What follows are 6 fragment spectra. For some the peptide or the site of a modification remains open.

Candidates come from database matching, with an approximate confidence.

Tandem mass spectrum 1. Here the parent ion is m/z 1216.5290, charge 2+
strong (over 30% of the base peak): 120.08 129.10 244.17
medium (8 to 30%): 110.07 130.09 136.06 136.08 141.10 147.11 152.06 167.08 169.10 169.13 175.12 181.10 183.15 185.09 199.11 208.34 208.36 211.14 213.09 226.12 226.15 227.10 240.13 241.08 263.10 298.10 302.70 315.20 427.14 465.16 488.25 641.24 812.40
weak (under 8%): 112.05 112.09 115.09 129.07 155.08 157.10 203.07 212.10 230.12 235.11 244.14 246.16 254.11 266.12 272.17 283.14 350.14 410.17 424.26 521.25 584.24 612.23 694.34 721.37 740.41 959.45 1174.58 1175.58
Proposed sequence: SDFDFVPSHQATQSQGS[+79.9663]FAAPK
Certainty: 0.35
Could also be: SDFDFVPSHQATQS[+79.9663]QGSFAAPK 0.25; SDFDFVPSHQAT[+79.9663]QSQGSFAAPK 0.20; SDFDFVPS[+79.9663]HQATQSQGSFAAPK 0.10
Positional isomers that this scan does not fully resolve.
Identified fragments (first sequence):
y2	244.17
imm F	120.08
y1-H2O	129.10
y1	147.11
b4	465.16
y2-H2O	226.15
imm H	110.07
y3	315.20
int. AAP	240.13
y16-H3PO4²⁺	812.40
y1-NH3	130.09
b5	612.23
y12-H3PO4+i	1175.58
b3	350.14
b2	203.07
int. FDF	410.17
a5	584.24
int. PSHQA	521.25
y12-H3PO4	1174.58

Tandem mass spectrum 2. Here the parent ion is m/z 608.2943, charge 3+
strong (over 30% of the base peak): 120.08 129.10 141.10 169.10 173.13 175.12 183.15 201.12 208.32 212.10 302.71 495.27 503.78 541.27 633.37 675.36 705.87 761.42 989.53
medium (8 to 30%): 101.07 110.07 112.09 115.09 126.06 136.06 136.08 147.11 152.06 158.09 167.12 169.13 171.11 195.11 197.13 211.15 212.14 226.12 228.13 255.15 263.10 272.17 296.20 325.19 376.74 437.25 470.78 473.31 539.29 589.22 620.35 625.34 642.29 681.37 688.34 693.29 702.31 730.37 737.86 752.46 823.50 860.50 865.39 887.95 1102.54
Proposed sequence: NSIHGMS[+79.9663]GVVGAPVVYR
Certainty: 0.80
Could also be: NS[+79.9663]IHGMSGVVGAPVVYR 0.05
Positional isomers that this scan does not fully resolve.
Identified fragments (first sequence):
y1	175.12
y5	633.37
y15³⁺	541.27
y7	761.42
y14-H3PO4²⁺	705.87
imm H	110.07
imm R-NH3	112.09
y1-NH3	158.09
y8	860.50
y3	437.25
b9-H3PO4	865.39
imm Y	136.08

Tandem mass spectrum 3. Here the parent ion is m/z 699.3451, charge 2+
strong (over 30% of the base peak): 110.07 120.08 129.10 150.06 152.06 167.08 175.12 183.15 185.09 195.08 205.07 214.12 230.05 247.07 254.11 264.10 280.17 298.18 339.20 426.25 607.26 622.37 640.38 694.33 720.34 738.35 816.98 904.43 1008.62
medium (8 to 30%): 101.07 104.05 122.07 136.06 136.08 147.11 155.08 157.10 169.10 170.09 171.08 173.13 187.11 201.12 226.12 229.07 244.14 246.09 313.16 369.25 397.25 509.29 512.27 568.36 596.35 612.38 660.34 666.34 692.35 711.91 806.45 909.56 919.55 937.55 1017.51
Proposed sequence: RSS[+79.9663]ITIPSLVNM
Certainty: 0.85
Could also be: RS[+79.9663]SITIPSLVNM 0.10
Positional isomers that this scan does not fully resolve.
Identified fragments (first sequence):
b6-H2O	720.34
y2	264.10
y2-NH3	247.07
b8-H2O	904.43
b5-H2O	607.26
b4-H3PO4	426.25
int. IPS	298.18
int. IPS-H2O	280.17
b6	738.35
y1	150.06
b6-H3PO4	640.38
imm M	104.05
b3-H3PO4	313.16
b2	244.14
int. PSLV	397.25
b9-H3PO4	937.55
b9-H2O	1017.51
y2-H2O	246.09
y6	660.34

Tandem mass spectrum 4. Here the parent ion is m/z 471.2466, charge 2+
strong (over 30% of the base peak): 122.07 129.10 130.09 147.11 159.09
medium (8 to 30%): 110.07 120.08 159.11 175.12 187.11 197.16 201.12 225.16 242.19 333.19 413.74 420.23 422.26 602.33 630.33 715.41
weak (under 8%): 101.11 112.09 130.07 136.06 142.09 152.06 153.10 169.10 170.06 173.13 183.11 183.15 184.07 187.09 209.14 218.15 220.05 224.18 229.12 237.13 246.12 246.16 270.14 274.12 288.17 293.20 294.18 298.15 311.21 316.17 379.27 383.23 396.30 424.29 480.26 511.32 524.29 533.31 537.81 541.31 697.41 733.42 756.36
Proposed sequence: KLS[+79.9663]LSWK
Certainty: 0.99
Could also be: none found
Identified fragments:
y1-H2O	129.10
imm W	159.09
y1	147.11
y1-NH3	130.09
y6-H3PO4	715.41
y2	333.19
b2	242.19
y5-H3PO4	602.33
y3	420.23
precursor-H3PO4²⁺	422.26
int. LS	201.12
b2-NH3	225.16
b6-H3PO4	697.41
b2-H2O	224.18
a1	101.11
b3-H3PO4	311.21
int. SW	274.12
b4-H3PO4	424.29
b5-H3PO4	511.32
int. LS-H2O	183.11
y4	533.31
y2-NH3	316.17
int. LS-CO	173.13
int. SW-CO	246.12

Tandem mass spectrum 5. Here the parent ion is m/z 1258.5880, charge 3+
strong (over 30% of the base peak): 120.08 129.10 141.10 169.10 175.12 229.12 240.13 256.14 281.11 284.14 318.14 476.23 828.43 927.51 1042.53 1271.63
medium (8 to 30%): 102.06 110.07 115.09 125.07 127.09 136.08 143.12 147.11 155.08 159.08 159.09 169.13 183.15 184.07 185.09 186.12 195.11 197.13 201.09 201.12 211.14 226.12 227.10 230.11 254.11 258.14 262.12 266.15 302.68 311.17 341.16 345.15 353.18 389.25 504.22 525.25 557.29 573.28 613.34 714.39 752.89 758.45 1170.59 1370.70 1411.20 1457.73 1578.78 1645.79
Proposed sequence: YGPWPSS[+79.9663]VPEKFGLESSSLGMSVTQDVNTSHTLR
Certainty: 0.30
Could also be: YGPWPSSVPEKFGLES[+79.9663]SSLGMSVTQDVNTSHTLR 0.15; YGPWPSSVPEKFGLESSS[+79.9663]LGMSVTQDVNTSHTLR 0.15; YGPWPSSVPEKFGLESS[+79.9663]SLGMSVTQDVNTSHTLR 0.15; none of these 0.25
Positional isomers that this scan does not fully resolve.
Identified fragments (first sequence):
imm F	120.08
a4	476.23
y1	175.12
y11	1271.63
int. SLG-H2O	240.13
y7	828.43
y9	1042.53
b3	318.14
imm Y	136.08
imm W	159.09
b4	504.22
y6	714.39
y10	1170.59
y13	1457.73
y15	1645.79
y5	613.34
imm H	110.07
y3	389.25
int. SLG	258.14
y12	1370.70
imm E	102.06
y3-H2O²⁺	186.12

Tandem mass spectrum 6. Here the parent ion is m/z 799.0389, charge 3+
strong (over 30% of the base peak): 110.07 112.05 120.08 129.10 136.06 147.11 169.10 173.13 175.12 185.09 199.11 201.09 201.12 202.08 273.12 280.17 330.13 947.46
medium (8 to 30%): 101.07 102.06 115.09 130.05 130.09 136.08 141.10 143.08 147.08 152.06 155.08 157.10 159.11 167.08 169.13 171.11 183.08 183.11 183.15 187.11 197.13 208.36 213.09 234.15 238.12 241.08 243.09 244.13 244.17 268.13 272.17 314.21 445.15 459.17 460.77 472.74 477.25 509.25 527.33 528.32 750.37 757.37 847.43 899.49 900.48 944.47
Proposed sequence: AATPS[+79.9663]LSSSPTRPDPASFSPADR
Certainty: 0.55
Could also be: AATPSLSSS[+79.9663]PTRPDPASFSPADR 0.15; AATPSLS[+79.9663]SSPTRPDPASFSPADR 0.05; AAT[+79.9663]PSLSSSPTRPDPASFSPADR 0.05; none of these 0.20
Positional isomers that this scan does not fully resolve.
Identified fragments (first sequence):
y1	175.12
imm F	120.08
y9	947.46
y2-NH3	273.12
b3	244.13
y14²⁺	757.37
y18²⁺	944.47
b2	143.08
a2	115.09

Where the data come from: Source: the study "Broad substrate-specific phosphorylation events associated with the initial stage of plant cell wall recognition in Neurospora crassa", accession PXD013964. This sample is of Neurospora crassa origin. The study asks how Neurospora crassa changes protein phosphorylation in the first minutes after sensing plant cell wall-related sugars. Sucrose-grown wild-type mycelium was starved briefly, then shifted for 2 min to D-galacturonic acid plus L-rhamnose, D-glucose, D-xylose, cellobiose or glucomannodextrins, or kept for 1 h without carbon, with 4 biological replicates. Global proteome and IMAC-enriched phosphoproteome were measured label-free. The protease here was trypsin. Run on Q Exactive.